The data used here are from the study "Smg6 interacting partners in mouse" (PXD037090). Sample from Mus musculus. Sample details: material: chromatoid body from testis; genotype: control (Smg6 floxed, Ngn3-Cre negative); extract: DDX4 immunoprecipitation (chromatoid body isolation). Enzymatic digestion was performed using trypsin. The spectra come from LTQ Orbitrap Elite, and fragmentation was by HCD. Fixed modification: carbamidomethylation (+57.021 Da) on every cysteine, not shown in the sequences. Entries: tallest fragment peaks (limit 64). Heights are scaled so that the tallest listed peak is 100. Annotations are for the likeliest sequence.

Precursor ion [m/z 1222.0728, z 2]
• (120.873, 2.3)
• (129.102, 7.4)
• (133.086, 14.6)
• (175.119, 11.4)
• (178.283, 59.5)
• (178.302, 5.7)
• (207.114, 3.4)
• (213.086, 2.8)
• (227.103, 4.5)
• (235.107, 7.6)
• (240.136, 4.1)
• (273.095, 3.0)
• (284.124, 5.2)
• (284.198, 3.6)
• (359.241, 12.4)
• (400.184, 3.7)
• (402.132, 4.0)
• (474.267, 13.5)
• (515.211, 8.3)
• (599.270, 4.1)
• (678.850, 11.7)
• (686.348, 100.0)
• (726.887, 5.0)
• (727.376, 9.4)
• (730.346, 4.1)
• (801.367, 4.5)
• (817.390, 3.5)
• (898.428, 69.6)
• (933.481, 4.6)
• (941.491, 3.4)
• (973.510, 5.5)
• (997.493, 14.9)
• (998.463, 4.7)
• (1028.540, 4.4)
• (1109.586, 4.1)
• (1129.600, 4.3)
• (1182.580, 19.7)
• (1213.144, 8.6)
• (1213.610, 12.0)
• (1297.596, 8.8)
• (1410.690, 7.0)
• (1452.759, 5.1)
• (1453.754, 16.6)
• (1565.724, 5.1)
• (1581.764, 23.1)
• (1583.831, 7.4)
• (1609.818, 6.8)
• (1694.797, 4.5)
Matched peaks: y1 +R 175.119, y3 +LA 359.241, y4 +D 474.267, y6 +PD 686.348, y7 +D 801.367, y8 +P 898.428, y9 +V 997.493, y11 +GQ 1182.580, y12 +D 1297.596, y13 +L 1410.690, y15 +GN 1581.764, b2 +SF 235.107, a2 207.114, int. PD 213.086, int. LGND 400.184
Possible peptides:
- SFLGNDDIGNLDGQVPDPDDLAR, probability 0.99
Molecular formula: C103H159N29O40
Monoisotopic mass: 2442.1299 Da
Matched intensity: 54%
Organism: Mus musculus
Observed mass: 2442.131 Da
Residues the ladder does not order: S1-F2, L3-I8, G9-N10, G13-Q14, P18-D19, L21-A22